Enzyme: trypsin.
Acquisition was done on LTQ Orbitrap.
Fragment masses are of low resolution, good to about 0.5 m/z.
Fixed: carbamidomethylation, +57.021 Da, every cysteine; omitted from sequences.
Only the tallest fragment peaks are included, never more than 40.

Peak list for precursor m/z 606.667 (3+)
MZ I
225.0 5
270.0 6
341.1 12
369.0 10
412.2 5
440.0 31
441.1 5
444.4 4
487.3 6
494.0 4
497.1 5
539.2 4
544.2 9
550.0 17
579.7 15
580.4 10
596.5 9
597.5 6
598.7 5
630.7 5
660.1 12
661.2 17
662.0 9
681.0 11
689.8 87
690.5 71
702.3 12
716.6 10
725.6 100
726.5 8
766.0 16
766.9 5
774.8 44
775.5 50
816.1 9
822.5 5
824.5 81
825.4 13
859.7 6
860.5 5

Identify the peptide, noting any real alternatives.
VAVVAGYGDVGKGSAQALR (very high, 99%)

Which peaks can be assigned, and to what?
725.6 (y15++), 689.8 (y14++), 824.5 (y17++), 774.8 (y16++), 440.0 (b5), 661.2 (y13++), 766.0 (b17++ or y16-H2O++), 579.7 (y12++), 702.3 (y7), 660.1 (b7), 341.1 (y3-H2O or a4), 369.0 (b4), 859.7 (y18++), 487.3 (y4), 822.5 (b18++), 497.1 (b6), 441.1 (b5 isotope), 630.7 (b14++), 444.4 (y9++)

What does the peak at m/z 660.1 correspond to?
m/z 660.1 is due to b7, that is, the first 7 residues (VAVVAGY), charge 1+.

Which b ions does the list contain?
b4, b5, b6, b7, b14 and b18.